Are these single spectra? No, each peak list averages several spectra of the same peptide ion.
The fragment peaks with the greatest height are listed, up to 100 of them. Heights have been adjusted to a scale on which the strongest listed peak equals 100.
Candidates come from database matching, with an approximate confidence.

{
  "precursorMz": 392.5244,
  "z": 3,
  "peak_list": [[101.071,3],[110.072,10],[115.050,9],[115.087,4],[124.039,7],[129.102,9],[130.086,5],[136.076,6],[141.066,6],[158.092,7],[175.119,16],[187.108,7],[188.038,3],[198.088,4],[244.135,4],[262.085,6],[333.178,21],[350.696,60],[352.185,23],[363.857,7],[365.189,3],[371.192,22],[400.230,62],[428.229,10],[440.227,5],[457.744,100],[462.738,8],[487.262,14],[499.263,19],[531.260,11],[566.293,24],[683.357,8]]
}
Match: GGM[+15.9949]DVGRPQSR
Confidence in the match: almost certain
Other candidates: -
Mods: oxidation on M3
Molecular formula: C45H78N18O17S
Share of listed intensity explained: 70%
Bonds covered: 6 of 10
Stretches of unproven order: G6-R7, P8-S10
Fragment assignments:
101.071  Q immonium
115.050  b2
158.092  y1-NH3
175.119  y1
198.088  b3-CH4SO
244.135  y4++
262.085  b3
350.696  y6++
371.192  prec-CH4SO+++
400.230  y7++
428.229  internal DVGR
457.744  y8++
487.262  y4
499.263  y9-CH4SO++
531.260  y9++
683.357  y6-NH3

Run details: The sample was taken from Escherichia coli. Fragmentation was done with HCD.